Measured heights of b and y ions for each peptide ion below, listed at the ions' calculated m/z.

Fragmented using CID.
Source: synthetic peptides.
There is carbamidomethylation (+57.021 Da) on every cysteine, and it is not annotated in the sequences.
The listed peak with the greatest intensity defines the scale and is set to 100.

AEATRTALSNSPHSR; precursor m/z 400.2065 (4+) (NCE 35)
```
* 166.092 1 y4 3+
* 175.119 1 y1
* 195.103 1 y5 3+
* 200.109 1 y3 2+
* 201.087 9 b2
* 233.117 1 y6 3+
* 248.635 1 y4 2+
* 262.128 1 y7 3+
* 262.151 1 y2
* 265.140 1 b5 2+
* 272.124 1 b3
* 292.151 1 y5 2+
* 299.823 1 y8 3+
* 315.664 1 b6 2+
* 349.172 1 y6 2+
* 351.182 2 b7 2+
* 357.184 1 y10 3+
* 373.172 1 b4
* 392.688 2 y7 2+
* 399.210 1 y3
* 409.218 1 y11 3+
* 442.901 7 y12 3+
* 446.225 1 b13 3+
* 449.230 6 y8 2+
* 466.580 100 y13 3+
* 484.749 1 y9 2+
* 496.263 1 y4
* 508.262 1 b10 2+
* 509.594 8 y14 3+
* 529.273 1 b5
* 535.273 1 y10 2+
* 551.778 1 b11 2+
* 583.295 1 y5
* 600.304 1 b12 2+
* 613.323 1 y11 2+
* 630.321 1 b6
* 663.847 1 y12 2+
* 697.338 1 y6
* 699.366 1 y13 2+
* 701.358 1 b7
* 784.370 1 y7
* 897.454 1 y8
* 901.474 1 b9
```

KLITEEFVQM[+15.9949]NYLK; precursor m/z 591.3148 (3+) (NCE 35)
```
* 178.139 1 b3 2+
* 242.186 2 b2
* 260.197 8 y2
* 293.184 1 b5 2+
* 342.673 3 y5 2+
* 355.270 8 b3
* 357.705 1 b6 2+
* 406.702 29 y6 2+
* 423.260 5 y3
* 431.239 11 b7 2+
* 456.236 35 y7 2+
* 456.318 35 b4
* 480.774 18 b8 2+
* 529.771 10 y8 2+
* 537.303 17 y4
* 544.803 7 b9 2+
* 585.361 4 b5
* 618.321 12 b10 2+
* 658.813 2 y10 2+
* 675.342 3 b11 2+
* 684.339 33 y5
* 709.337 10 y11 2+
* 714.403 23 b6
* 756.874 35 b12 2+
* 765.879 2 y12 2+
* 812.397 90 y6
* 813.416 100 b13 2+
* 822.421 2 y13 2+
* 861.472 59 b7
* 911.466 11 y7
* 960.540 21 b8
* 1058.534 1 y8
* 1088.599 2 b9
* 1187.577 1 y9
* 1235.634 1 b10
* 1512.740 1 b12
```

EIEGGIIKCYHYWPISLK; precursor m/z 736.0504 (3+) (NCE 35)
```
* 243.134 6 b2
* 260.197 3 y2
* 279.186 3 y5 2+
* 347.229 4 y3
* 372.177 3 b3
* 372.226 3 y6 2+
* 453.758 5 y7 2+
* 460.313 4 y4
* 486.219 5 b5
* 522.287 7 y8 2+
* 557.366 24 y5
* 582.292 3 b10 2+
* 599.304 8 b6
* 603.819 8 y9 2+
* 650.821 100 b11 2+
* 683.834 18 y10 2+
* 712.388 15 b7
* 732.353 3 b12 2+
* 743.445 16 y6
* 747.882 19 y11 2+
* 804.424 24 y12 2+
* 825.393 12 b13 2+
* 840.483 6 b8
* 860.966 6 y13 2+
* 873.919 15 b14 2+
* 889.477 14 y14 2+
* 906.508 27 y7
* 917.987 24 y15 2+
* 930.461 17 b15 2+
* 973.977 12 b16 2+
* 982.509 62 y16 2+
* 1000.513 5 b9
* 1030.519 16 b17 2+
* 1043.567 14 y8
* 1163.577 5 b10
* 1300.635 7 b11
* 1463.699 2 b12
* 1607.840 1 y12
* 1649.778 1 b13
```

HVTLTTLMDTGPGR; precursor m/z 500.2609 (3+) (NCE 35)
```
* 165.100 1 y3 2+
* 175.119 1 y1
* 193.611 1 y4 2+
* 226.137 1 b4 2+
* 232.140 1 y2
* 237.135 2 b2
* 244.135 2 y5 2+
* 276.661 1 b5 2+
* 301.648 2 y6 2+
* 327.184 2 b6 2+
* 329.193 26 y3
* 338.182 1 b3
* 367.169 16 y7 2+
* 383.727 52 b7 2+
* 386.215 47 y4
* 423.711 7 y8 2+
* 449.247 42 b8 2+
* 451.266 3 b4
* 474.234 4 y9 2+
* 487.262 23 y5
* 506.760 6 b9 2+
* 524.758 1 y10 2+
* 552.314 5 b5
* 557.284 100 b10 2+
* 581.300 1 y11 2+
* 585.795 22 b11 2+
* 602.289 50 y6
* 631.824 1 y12 2+
* 634.321 1 b12 2+
* 653.362 27 b6
* 662.832 1 b13 2+
* 681.358 1 y13 2+
* 733.330 23 y7
* 766.446 57 b7
* 846.414 1 y8
* 897.486 5 b8
* 947.461 1 y9
* 1012.513 3 b9
* 1048.509 1 y10
* 1170.582 1 b11
```

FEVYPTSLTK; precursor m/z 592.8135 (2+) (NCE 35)
```
* 248.160 1 y2
* 275.166 1 y5 2+
* 277.118 51 b2
* 323.692 1 y6 2+
* 361.245 1 y3
* 376.187 29 b3
* 405.224 2 y7 2+
* 448.277 2 y4
* 519.279 5 y9 2+
* 539.250 23 b4
* 549.324 8 y5
* 636.303 3 b5
* 646.377 66 y6
* 737.350 1 b6
* 809.440 66 y7
* 824.383 1 b7
* 908.509 100 y8
* 937.467 2 b8
* 1037.551 3 y9
* 1038.514 10 b9
```